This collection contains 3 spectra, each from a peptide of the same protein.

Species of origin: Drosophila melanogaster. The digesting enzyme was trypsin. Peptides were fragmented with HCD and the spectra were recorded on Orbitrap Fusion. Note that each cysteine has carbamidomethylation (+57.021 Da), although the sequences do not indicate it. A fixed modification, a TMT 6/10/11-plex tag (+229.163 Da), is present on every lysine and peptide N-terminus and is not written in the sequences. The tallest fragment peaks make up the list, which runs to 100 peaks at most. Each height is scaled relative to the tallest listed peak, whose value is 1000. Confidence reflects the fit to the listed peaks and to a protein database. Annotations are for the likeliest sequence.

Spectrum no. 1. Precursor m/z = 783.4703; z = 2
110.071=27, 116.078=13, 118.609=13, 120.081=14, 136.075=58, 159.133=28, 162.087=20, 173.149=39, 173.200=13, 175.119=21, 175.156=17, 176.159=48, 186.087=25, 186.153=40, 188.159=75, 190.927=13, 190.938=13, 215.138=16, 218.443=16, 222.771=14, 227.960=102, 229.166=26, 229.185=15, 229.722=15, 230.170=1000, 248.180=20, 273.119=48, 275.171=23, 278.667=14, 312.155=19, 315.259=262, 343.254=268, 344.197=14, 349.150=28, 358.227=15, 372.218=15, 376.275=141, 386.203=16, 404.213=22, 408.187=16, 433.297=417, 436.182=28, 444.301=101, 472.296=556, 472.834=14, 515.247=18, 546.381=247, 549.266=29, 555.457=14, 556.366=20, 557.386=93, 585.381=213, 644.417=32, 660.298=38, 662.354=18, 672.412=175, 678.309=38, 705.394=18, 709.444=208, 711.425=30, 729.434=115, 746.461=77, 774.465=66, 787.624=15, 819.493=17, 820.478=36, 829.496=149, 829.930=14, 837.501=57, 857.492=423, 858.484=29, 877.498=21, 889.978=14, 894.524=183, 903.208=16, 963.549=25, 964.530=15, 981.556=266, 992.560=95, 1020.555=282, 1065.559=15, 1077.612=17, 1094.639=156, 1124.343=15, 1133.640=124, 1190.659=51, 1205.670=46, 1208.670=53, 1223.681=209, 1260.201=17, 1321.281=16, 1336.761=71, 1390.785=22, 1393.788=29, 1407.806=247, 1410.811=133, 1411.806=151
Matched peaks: y1 +K 376.275 | y2 +G 433.297 | y3 +I 546.381 | y4 +Y 709.444 | y5 +Q 837.501 | y6 +G 894.524 | y7 +S 981.556 | y8 +L 1094.639 | y9 +E 1223.681 | b1 +I 343.254 | b2 +E 472.296 | b3 +L 585.381 | b4 +S 672.412 | b5 +G 729.434 | b6 +Q 857.492 | b7 +Y 1020.555 | b8 +I 1133.640 | b9 +G 1190.659 | y5-NH3 820.478 | y6-NH3 877.498 | y7-H2O 963.549 | y7-NH3 964.530 | y8-NH3 1077.612 | y9-H2O 1205.670 | b5-H2O 711.425 | a1 315.259 | a2 444.301 | a3 557.386 | a4 644.417 | a6 829.496 | a7 992.560 | precursor-H2O(2+) 774.465 | internal-GQ 186.087 | internal-SGQ 273.119 | internal-GQY 349.150 | internal-LSGQ 386.203 | internal-SGQY 436.182 | imm Y 136.075 | whole tag 230.170
Possible sequences: {"IELSGQYIGK": "secure"}

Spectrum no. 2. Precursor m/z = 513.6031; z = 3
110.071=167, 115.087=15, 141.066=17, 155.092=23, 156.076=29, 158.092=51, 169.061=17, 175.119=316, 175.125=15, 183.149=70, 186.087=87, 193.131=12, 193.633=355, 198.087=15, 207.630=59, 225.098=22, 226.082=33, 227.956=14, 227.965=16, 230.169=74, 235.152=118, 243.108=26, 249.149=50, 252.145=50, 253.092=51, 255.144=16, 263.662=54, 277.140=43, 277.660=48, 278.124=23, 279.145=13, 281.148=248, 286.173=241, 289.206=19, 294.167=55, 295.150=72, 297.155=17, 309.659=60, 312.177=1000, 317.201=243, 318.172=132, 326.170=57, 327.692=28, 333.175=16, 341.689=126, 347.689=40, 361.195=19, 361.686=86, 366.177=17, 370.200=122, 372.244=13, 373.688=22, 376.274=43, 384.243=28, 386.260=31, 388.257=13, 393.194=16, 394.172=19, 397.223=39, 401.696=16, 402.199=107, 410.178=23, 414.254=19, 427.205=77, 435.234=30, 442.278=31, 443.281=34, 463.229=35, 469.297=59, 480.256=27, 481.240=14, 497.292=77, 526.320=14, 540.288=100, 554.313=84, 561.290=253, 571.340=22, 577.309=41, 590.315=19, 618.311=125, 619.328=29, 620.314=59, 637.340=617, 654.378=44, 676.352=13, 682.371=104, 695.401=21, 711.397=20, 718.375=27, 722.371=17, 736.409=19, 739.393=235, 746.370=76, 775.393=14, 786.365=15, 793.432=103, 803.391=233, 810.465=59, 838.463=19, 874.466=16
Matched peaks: y1 +R 175.119 | y2 +H 312.177 | y3 +D 427.205 | y4 +L 540.288 | y5 +P 637.340 | y6 +V 736.409 | y7 +G 793.432 | y7(2+) 397.223 | b1 +S 317.201 | b2 +P 414.254 | b3 +M[Oxidation] 561.290 | b4 +G 618.311 | b5 +Q 746.370 | b6 +G 803.391 | y1-NH3 158.092 | y2-H2O 294.167 | y2-NH3 295.150 | y3-NH3 410.178 | y5-H2O 619.328 | y5-NH3 620.314 | b3-CH4SO 497.292 | b4-CH4SO 554.313 | b5-CH4SO 682.371 | b6-CH4SO 739.393 | b6-NH3 786.365 | b7-CH4SO 838.463 | a1 289.206 | a2 386.260 | a4 590.315 | a5 718.375 | a6 775.393 | internal-GQ 186.087 | internal-DH-CO 225.098 | internal-GQG 243.108 | internal-DH 253.092 | internal-PLD 326.170 | internal-LDH 366.177 | internal-PLDH 463.229 | imm H 110.071 | whole tag 230.169
Possible sequences: {"SPM[Oxidation]GQGVPLDHR": "secure"}

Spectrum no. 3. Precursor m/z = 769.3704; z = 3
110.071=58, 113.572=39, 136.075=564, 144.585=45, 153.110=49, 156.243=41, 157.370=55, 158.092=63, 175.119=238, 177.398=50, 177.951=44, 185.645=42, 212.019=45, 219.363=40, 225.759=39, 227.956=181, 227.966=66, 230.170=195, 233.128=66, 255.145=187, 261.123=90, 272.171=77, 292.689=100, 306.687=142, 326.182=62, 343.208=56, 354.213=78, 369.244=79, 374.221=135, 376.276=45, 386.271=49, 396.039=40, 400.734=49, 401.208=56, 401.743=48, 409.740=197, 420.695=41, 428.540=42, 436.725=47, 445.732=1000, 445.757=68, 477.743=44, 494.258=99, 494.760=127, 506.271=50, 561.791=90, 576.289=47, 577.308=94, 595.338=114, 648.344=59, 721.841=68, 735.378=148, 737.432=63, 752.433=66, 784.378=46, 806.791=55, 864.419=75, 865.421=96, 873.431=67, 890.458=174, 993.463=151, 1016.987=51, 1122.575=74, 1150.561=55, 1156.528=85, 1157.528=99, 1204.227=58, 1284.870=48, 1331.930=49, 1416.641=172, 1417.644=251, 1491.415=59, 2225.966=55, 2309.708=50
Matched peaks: y1 +R 175.119 | y2 +P 272.171 | y3 +A 343.208 | y4 +Y 506.271 | y5 +A 577.308 | y6 +A 648.344 | y7 +S 735.378 | y8 +E 864.419 | y9 +E 993.463 | y10 +Y 1156.528 | y12 +PY 1416.641 | b1 +R 386.271 | b3(2+) +PE 306.687 | b5 +YD 890.458 | b5(2+) 445.732 | b6(2+) +P 494.258 | b7 +Y 1150.561 | b9(2+) +YE 721.841 | y1-NH3 158.092 | y2-NH3 255.145 | y3-NH3 326.182 | b3-NH3 595.338 | b5-NH3 873.431 | b5-H2O(2+) 436.725 | a7 1122.575 | internal-PY-CO 233.128 | internal-PY 261.123 | imm Y 136.075 | whole tag 230.170 | y10 13C 1157.528 | y12 13C 1417.644
Possible sequences: {"RPEYDPYYEESAAYAPR": "secure"}

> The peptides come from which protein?
RNA-binding protein spenito (nito, Q7KMJ6).

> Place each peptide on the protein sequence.
SPMGQGVPLDHR (203-214), IELSGQYIGK (372-381), RPEYDPYYEESAAYAPR (494-510).

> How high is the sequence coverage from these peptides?
Residues covered: 39; residues in the protein: 793; coverage: 5%.